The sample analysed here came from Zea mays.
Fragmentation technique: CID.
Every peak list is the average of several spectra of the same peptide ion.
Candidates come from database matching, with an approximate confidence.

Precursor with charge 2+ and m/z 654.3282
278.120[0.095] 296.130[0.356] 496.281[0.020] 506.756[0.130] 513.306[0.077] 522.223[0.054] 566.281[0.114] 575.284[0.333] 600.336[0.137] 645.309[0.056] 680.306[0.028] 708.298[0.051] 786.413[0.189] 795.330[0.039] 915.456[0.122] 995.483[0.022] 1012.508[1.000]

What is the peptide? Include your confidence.
SAHPEWSPAAVR - very strong

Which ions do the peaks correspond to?
m/z 513.306: y(5)
m/z 600.336: y(6)
m/z 786.413: y(7)
m/z 915.456: y(8)
m/z 1012.508: y(9)
m/z 506.756: y(9)++
m/z 575.284: y(10)++
m/z 296.130: b(3)
m/z 522.223: b(5)
m/z 708.298: b(6)
m/z 795.330: b(7)
m/z 496.281: y(5)-NH3
m/z 995.483: y(9)-NH3
m/z 566.281: y(10)-H2O++
m/z 278.120: b(3)-H2O
m/z 680.306: a(6)
m/z 645.309: precursor-H2O++

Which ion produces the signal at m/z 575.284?
Ion y(10)++ is the peak at m/z 575.284: the last 10 residues (HPEWSPAAVR), charge 2+.

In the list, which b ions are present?
b3, b5, b6 and b7.

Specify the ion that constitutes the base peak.
m/z 1012.508 is assigned as y(9), that is, the last 9 residues (PEWSPAAVR), charge 1+.